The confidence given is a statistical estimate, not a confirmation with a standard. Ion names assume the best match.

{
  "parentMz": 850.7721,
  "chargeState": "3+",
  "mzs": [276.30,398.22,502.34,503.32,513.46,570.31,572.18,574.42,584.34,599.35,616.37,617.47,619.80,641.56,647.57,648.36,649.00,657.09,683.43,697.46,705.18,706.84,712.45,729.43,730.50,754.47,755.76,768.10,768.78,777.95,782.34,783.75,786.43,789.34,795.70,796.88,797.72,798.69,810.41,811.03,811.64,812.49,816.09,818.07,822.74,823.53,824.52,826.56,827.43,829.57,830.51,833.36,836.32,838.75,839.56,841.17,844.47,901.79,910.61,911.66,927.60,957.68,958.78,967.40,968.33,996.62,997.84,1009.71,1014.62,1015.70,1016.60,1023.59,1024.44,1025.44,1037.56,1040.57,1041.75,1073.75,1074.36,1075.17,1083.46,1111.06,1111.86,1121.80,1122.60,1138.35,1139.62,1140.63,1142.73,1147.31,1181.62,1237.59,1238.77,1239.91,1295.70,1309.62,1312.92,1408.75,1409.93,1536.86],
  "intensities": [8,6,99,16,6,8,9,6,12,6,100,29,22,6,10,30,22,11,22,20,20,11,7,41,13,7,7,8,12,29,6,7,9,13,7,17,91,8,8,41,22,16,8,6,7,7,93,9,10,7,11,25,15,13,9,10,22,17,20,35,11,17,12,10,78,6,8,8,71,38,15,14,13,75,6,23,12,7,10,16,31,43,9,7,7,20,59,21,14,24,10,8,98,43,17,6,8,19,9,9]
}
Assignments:
y2	276.30
y4	502.34
y4 13C	503.32
b10++	570.31
y5-NH3	599.35
y5	616.37
y5 13C	617.47
b12++	648.36
y12++	657.09
b6	683.43
y13-H2O++	697.46
b13++	705.18
y6-NH3	712.45
y6	729.43
y6 13C	730.50
b15++	797.72
y7-NH3	827.43
y7	844.47
b17++	911.66
b8	927.60
y8	957.68
y8 13C	958.78
b18++	968.33
y9-H2O	996.62
y9	1014.62
y9 13C	1015.70
b19++	1025.44
b9	1040.57
b9 13C	1041.75
b20++	1073.75
y20++	1083.46
b10-NH3	1122.60
b21++ or y21-H2O++	1138.35
b10	1139.62
b10 13C	1140.63
y10	1142.73
y21++	1147.31
b11	1238.77
b11 13C	1239.91
b12	1295.70
y12	1312.92
b13	1408.75
b13 13C	1409.93
b14	1536.86
Putative peptide: [+57.0215]-LSQPAEEDLVVGLQGLDLNPETR (prob. 0.35) or LSQPAE[+57.0215]EDLVVGLQGLDLNPETR (prob. 0.15)
The site of the modification is ambiguous.

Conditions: Organism(s): Mus musculus. The sample was digested using trypsin. The peptides were measured on LTQ Orbitrap. Expect fragment mass errors of up to 0.5 m/z.